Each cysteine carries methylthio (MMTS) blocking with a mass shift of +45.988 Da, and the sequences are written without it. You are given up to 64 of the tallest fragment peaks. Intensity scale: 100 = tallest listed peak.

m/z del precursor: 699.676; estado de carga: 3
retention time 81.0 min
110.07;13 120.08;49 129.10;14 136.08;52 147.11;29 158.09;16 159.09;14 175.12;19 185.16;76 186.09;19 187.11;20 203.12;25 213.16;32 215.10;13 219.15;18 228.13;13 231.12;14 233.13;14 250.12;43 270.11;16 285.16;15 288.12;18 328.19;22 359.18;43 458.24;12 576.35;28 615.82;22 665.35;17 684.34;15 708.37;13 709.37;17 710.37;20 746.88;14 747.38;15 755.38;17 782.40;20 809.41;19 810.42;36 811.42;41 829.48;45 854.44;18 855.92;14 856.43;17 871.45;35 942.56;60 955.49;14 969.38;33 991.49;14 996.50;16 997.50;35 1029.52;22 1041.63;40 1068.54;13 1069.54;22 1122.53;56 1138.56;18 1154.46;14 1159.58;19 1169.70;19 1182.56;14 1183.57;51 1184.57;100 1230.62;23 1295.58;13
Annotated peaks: 175.12 [y1 +R], 684.34 [y6], 755.38 [y7 +A], 854.44 [y8 +V], 955.49 [y9 +T], 1159.58 [y11 +GF], 1230.62 [y12 +A], 615.82 [y12^2], 665.35 [y13^2 +V], 746.88 [y14^2 +Y], 782.40 [y15^2 +A], 855.92 [y16^2 +M[Oxidation]], 288.12 [b3 +ATD], 158.09 [y1-NH3], 270.11 [b3-H2O], 228.13 [internal VAG], 110.07 [H immonium], 120.08 [F immonium], 136.08 [Y immonium], 747.38 [y14^2 M+1], 856.43 [y16^2 M+1]
First choice: ATDVM[Oxidation]AYVAGFTVAHDVSAR, probability 0.99
Mods: oxidation on M5; Monoisotopic mass: 2095.9997 Da; Share of listed intensity explained: 26%; Bonds covered: 12 of 19; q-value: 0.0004; Species: Rattus norvegicus; Precursor neutral mass: 2096.006 Da; Residues whose order the peaks leave open: A1-D3, G10-F11, H15-A19
Further peaks fit a co-eluting peptide: VMQVLNADAIVVK (2+), giving 147.11 [y1], 231.12 [b2], 359.18 [b3], 458.24 [b4], 829.48 [y8], 942.56 [y9], 1041.63 [y10], 1169.70 [y11]

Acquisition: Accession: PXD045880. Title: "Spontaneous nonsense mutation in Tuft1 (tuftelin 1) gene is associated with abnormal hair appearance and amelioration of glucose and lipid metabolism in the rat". Origin (species): Rattus norvegicus. Sample conditions: strain: BXH6 recombinant inbred; material: liver; genotype: Tuft1 nonsense mutant. The protein sample was treated with trypsin for digestion. How were the spectra acquired? On Orbitrap Exploris 480, using HCD.